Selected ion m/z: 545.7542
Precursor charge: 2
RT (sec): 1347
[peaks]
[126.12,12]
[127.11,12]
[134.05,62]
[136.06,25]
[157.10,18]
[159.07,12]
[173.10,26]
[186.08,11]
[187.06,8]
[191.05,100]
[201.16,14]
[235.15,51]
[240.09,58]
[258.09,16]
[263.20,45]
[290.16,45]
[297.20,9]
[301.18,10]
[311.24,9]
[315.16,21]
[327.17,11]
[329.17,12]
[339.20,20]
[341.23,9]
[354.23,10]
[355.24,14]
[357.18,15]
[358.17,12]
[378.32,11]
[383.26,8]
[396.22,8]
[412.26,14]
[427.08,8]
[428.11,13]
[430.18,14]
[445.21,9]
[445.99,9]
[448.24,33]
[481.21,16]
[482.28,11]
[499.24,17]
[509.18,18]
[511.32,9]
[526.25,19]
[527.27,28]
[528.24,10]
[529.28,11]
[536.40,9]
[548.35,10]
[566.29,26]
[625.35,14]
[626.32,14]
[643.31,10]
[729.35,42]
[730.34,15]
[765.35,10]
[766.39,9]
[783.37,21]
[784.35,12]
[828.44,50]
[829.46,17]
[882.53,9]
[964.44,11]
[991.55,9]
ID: GDANSVVGTVGD [very strong]
Modified residues: none
Monoisotopic mass: 1089.4938 Da
Precursor mass error: +0.0 ppm
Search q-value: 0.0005
Protein: Extracellular solute-binding protein family 1 (Ccel_1133, B8HZZ0)
Location: 330-341
Protein's organism: Ruminiclostridium cellulolyticum
Peptide ends: one end was not made by the enzyme
Peak assignments: y1 at 134.05, y2 at 191.05, y3 at 290.16, y5 at 448.24, b2 at 173.10, b4 at 358.17, b5 at 445.21, b7 at 643.31, y5-H2O at 430.18, y6-H2O at 529.28, b5-H2O at 427.08, b5-NH3 at 428.11, b6-H2O at 526.25, b6-NH3 at 527.27, b7-H2O at 625.35, b7-NH3 at 626.32, b9-H2O at 783.37, b10-H2O at 882.53, b6-NH3 13C at 528.24

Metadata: The sample: organism: Ruminiclostridium cellulolyticum + Desulfovibrio vulgaris + Methanospirillum hungatei + Methanosaeta concilii; strain: H10 + Hildenborough + JF-1 + GP6; material: cells (quad-culture cell pellet); medium: modified VM medium with 10 g/L cellulose. Cleaved with trypsin. Instrument = LTQ Orbitrap Elite; fragmentation = HCD. The fragment scans are low resolution (about ±0.5 m/z).